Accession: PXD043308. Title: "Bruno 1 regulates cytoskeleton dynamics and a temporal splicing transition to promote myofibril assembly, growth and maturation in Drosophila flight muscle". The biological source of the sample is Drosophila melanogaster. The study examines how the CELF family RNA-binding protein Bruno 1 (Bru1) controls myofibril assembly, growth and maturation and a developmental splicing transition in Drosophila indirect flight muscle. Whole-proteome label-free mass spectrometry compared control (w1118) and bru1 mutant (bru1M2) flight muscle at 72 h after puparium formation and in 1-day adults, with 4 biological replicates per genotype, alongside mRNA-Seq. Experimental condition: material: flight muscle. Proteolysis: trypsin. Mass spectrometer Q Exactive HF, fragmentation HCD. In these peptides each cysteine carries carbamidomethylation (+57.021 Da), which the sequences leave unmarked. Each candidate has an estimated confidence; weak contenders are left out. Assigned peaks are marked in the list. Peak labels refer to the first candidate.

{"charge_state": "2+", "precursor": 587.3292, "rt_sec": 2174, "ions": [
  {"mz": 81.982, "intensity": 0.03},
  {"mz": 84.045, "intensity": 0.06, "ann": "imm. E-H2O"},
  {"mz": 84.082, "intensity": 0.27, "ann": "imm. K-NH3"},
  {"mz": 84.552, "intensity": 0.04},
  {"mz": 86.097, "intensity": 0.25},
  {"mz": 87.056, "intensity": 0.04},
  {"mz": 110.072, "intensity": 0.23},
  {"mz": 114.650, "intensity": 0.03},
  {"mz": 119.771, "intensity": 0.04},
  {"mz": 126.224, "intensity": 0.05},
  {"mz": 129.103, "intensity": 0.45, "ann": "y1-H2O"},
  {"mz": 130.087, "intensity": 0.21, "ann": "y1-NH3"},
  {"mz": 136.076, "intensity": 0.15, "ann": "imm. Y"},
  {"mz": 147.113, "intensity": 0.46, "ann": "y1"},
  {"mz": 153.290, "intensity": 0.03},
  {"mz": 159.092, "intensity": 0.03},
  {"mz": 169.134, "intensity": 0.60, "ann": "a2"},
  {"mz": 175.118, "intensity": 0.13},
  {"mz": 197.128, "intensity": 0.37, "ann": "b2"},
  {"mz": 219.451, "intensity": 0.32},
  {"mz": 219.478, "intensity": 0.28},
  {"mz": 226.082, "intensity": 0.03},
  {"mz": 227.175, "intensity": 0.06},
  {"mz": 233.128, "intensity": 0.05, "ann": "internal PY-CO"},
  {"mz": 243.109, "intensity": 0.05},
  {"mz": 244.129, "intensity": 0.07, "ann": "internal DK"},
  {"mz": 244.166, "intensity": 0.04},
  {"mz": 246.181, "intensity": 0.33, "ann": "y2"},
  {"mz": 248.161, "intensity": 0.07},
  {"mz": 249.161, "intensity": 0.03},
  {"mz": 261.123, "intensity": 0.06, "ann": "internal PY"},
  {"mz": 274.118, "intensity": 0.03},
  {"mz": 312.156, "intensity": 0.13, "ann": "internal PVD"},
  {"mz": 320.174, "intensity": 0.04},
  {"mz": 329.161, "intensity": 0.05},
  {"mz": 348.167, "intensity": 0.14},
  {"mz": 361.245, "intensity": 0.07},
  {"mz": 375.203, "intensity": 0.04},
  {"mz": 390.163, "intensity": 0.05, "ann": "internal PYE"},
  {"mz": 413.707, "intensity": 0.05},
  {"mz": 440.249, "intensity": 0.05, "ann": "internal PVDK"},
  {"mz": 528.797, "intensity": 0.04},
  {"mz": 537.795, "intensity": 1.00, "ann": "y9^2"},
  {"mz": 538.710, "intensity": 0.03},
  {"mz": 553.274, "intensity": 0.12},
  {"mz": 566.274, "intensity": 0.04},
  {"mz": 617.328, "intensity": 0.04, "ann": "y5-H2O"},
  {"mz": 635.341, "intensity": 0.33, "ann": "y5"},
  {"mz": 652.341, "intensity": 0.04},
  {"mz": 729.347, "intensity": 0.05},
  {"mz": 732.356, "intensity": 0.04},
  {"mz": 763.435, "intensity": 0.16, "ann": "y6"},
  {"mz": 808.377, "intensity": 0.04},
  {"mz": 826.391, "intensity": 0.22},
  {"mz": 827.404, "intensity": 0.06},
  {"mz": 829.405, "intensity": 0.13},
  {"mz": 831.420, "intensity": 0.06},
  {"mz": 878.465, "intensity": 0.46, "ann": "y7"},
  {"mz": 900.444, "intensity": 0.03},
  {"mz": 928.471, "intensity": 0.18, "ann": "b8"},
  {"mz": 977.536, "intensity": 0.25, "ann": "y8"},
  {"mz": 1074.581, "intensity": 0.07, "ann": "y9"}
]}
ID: VPVDKPYEVK, probability 0.99
Calculated monoisotopic mass: 1172.6441 Da
Precursor error: -0.2 ppm
Protein match: LD27203p (Vajk4, Q7K0W4)
Protein positions: 129-138
Protein's organism: Drosophila melanogaster